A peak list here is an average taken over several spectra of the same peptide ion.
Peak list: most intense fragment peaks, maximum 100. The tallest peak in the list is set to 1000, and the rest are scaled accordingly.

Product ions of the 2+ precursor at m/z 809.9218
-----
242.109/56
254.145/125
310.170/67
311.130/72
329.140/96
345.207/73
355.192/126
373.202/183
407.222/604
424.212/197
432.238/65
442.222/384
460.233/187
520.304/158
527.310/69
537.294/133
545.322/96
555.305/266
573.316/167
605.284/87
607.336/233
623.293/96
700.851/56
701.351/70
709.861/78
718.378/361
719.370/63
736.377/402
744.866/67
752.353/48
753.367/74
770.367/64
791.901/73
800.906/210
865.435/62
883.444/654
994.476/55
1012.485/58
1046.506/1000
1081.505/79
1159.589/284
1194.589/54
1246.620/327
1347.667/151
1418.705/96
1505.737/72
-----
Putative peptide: ISATSIYFQ[Deamidated]SLPYK (0.99)
Modified residues: deamidation on Q9; Molecular formula: C77H115N15O23; Calculated mass: 1617.8290 Da; Intensity explained: 86%; Bond coverage: 12 of 13
Annotation: {"254.145": "b3-H2O+", "310.170": "y2+", "311.130": "YF internal", "345.207": "a4+", "355.192": "b4-H2O+", "373.202": "b4+", "407.222": "y3+", "424.212": "IYF internal", "432.238": "a5+", "442.222": "y7++", "460.233": "b5+", "520.304": "y4+", "545.322": "a6+", "555.305": "b6-H2O+", "573.316": "b6+", "607.336": "y5+", "700.851": "y12-H2O++", "701.351": "y12-NH3++", "709.861": "y12++", "736.377": "b7+", "744.866": "y13-NH3++", "753.367": "y13++", "800.906": "prec-H2O++", "865.435": "b8-H2O+", "883.444": "b8+", "994.476": "b9-H2O+", "1012.485": "b9+", "1046.506": "y8+", "1081.505": "b10-H2O+", "1159.589": "y9+", "1194.589": "b11-H2O+", "1246.620": "y10+", "1347.667": "y11+", "1418.705": "y12+", "1505.737": "y13+"}

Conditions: Biological source: Zea mays. Fragmentation = CID.